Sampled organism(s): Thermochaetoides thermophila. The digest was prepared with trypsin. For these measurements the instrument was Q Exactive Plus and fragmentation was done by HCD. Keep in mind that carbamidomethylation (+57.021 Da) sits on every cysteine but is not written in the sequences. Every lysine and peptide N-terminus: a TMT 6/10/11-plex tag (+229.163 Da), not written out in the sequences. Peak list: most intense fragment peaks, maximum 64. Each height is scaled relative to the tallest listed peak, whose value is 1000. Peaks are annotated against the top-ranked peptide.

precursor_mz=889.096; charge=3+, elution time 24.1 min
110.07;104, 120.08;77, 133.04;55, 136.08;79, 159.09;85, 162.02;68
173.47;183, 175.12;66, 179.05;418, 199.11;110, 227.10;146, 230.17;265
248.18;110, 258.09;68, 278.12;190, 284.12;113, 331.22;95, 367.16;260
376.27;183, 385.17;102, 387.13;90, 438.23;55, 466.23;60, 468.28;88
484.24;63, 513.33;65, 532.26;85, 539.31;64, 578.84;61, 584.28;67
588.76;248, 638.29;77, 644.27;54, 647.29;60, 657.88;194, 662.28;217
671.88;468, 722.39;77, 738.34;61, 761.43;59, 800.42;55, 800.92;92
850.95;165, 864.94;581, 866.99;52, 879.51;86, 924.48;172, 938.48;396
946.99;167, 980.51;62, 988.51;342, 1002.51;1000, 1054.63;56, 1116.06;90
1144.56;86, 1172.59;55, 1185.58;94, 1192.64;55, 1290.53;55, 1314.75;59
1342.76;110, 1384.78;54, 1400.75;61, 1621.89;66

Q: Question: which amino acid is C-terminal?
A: Cysteine (C).

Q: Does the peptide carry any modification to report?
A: Modifications to report: none.

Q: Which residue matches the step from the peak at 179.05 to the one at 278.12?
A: The observed gap, 99.07, agrees with the residue mass of valine (V), 99.07.

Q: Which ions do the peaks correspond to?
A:
179.05	y1 +C
278.12	y2 +V
662.28	y6
331.22	b1 +T
468.28	b2 +H
539.31	b3 +A
578.84	b9^2
1342.76	b10 +W
671.88	b10^2
800.42	b12^2 +PC
864.94	b13^2 +E
938.48	b14^2 +F
1002.51	b15^2 +Q
644.27	y6-H2O
1185.58	b19-H2O^2
1314.75	a10
199.11	int. PE-CO
227.10	int. PE
258.09	int. PC
284.12	int. PEG
385.17	int. PEGT
387.13	int. PCE
484.24	int. PEGTV
110.07	imm. H
120.08	imm. F
133.04	imm. C(cam)
159.09	imm. W
230.17	whole tag
800.92	b12^2 iso1

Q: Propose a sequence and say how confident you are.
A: THAPRPLPGWPCEFQPEGTVC
Confidence in the match: 99%
Other possibilities: none in contention

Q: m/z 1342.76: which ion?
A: The peak at m/z 1342.76 comes from b10, that is, the first 10 residues (THAPRPLPGW), charge 1+.

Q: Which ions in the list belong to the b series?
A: b1, b2, b3, b9, b10, b12, b13, b14 and b15.

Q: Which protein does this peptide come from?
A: Probable alpha/beta-glucosidase agdC (CTHT_0050770, G0SD45, Chaetomium thermophilum), residues 468 to 488.